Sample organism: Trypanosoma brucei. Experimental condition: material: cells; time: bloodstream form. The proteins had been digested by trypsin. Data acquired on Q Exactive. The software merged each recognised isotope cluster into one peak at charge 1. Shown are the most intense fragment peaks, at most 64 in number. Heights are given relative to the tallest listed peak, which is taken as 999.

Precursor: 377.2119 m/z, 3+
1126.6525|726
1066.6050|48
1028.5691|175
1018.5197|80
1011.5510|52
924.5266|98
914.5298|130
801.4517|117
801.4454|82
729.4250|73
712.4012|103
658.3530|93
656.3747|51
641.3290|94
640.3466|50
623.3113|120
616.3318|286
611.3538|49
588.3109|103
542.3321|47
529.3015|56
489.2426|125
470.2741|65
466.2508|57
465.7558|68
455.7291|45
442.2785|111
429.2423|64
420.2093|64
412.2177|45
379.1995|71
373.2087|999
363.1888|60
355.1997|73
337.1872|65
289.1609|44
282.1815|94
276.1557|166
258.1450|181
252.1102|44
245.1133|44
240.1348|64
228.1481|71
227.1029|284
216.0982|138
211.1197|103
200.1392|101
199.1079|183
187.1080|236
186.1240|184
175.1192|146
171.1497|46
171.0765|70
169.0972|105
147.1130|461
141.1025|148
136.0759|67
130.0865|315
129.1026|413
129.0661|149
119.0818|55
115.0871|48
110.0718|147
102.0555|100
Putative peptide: TNLK(+57.02)SGVPEK, probability 90%
Mass error: -0.0 ppm | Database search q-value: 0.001 | From protein: Kinesin-like protein (Tb10.61.1750, Q388B7) | Protein's organism: Trypanosoma brucei | Precursor neutral mass: 1128.614 Da
Assignments: y3 (373.2087); y1 (147.1130); y1-H2O (129.1026); y1-NH3 (130.0865); y6 (616.3318); internal PE (227.1029); y3++ (187.1080); internal PE-CO (199.1079); y2-H2O (258.1450); y9 (1028.5691); y2 (276.1557); b2 (216.0982); y8 (914.5298); E immonium (102.0555); b6-NH3 (641.3290); b6 (658.3530); y7 (801.4454); y3-H2O (355.1997); y5 (529.3015); y9-NH3 (1011.5510); b6-H2O (640.3466)